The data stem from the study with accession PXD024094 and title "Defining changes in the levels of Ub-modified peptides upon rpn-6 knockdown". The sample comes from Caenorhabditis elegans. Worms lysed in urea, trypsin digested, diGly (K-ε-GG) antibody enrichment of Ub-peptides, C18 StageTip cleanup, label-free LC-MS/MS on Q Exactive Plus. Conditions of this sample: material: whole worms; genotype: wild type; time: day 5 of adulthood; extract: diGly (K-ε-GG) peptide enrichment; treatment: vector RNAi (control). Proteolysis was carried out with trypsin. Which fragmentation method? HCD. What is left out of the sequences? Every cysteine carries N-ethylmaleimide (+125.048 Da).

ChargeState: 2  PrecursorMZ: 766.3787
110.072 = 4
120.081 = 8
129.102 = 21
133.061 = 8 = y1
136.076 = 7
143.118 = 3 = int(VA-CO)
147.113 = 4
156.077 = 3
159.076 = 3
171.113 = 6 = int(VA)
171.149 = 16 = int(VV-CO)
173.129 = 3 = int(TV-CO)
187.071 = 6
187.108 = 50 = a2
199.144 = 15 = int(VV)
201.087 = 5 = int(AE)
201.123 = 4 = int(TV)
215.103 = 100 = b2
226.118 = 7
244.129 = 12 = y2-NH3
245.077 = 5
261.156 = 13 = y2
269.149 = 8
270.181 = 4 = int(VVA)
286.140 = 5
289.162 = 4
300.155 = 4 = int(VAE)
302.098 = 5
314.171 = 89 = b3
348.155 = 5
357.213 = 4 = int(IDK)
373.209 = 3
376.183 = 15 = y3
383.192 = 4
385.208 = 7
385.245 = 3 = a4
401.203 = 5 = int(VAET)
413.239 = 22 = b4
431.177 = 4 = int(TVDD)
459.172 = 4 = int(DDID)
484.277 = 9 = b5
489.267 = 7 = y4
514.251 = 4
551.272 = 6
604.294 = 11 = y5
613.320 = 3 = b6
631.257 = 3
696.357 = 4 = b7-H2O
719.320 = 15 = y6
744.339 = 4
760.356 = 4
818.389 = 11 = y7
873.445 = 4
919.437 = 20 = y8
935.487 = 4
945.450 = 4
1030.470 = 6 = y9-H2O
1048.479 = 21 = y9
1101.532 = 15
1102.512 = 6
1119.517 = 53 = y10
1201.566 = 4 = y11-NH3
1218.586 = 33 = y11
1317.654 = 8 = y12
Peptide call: DVVVAETVDDIDKN, 99%
PTMs: none
Elemental formula: C64H106N16O27
Calculated monoisotopic mass: 1530.7413 Da
Matched intensity: 79%
Backbone bonds with an ion: 12 of 13
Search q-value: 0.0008
Source protein: Reticulocalbin-3 (calu-1, G5EBH7)
Location: 183-196
Taxon: Caenorhabditis elegans
Observed mass: 1530.743 Da